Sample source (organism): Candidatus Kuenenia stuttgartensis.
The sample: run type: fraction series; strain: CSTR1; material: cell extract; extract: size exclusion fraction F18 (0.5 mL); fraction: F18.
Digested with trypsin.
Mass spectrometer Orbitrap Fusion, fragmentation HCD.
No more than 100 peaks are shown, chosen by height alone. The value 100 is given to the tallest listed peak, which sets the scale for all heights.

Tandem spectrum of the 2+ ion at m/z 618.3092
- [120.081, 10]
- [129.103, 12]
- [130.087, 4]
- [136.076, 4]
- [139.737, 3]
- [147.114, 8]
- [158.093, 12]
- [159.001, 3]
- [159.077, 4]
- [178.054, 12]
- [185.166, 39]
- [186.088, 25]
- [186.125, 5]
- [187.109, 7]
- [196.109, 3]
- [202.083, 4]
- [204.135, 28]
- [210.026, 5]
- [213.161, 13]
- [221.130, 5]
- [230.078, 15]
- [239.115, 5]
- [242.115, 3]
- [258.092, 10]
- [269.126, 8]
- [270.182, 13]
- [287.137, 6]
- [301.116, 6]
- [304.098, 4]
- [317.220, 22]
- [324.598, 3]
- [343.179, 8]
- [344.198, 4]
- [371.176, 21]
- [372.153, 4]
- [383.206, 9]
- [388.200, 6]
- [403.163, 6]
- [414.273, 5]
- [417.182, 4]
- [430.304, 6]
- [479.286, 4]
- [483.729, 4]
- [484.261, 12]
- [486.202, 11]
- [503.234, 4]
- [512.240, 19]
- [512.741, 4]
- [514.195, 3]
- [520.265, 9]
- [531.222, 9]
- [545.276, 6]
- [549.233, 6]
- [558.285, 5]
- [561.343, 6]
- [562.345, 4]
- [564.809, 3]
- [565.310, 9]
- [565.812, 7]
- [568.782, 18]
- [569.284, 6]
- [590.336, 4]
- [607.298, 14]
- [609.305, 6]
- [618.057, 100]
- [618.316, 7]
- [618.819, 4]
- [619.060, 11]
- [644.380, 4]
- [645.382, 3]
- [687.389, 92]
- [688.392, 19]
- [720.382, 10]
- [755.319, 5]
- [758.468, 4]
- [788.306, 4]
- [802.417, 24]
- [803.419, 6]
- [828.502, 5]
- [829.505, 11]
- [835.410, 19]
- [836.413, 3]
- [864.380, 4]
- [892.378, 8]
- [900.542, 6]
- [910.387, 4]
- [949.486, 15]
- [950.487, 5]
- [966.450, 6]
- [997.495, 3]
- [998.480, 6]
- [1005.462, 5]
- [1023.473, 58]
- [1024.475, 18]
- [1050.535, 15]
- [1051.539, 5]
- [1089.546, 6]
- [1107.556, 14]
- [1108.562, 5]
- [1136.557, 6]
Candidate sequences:
- VLGMDLSHGGHL (0.90)
Modified residues: none; Explained intensity: 28%; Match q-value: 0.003; Species: Kuenenia stuttgartiensis; Neutral mass: 1234.604 Da; Specificity: one end was not made by the enzyme
Interpreted peaks:
185.17 → a2
213.16 → b2
270.18 → b3
304.10 → internal GMD
383.21 → y4
417.18 → internal LGMD
483.73 → y9²⁺
503.23 → y10-H2O²⁺
512.24 → y10²⁺
512.74 → y10²⁺+i
520.27 → y5
568.78 → y11²⁺
569.28 → y11²⁺+i
607.30 → y6
609.31 → precursor-H2O²⁺
618.32 → precursor²⁺
618.82 → precursor²⁺+i
720.38 → y7
835.41 → y8
836.41 → y8+i
966.45 → y9
1005.46 → y10-H2O
1023.47 → y10
1024.48 → y10+i
1136.56 → y11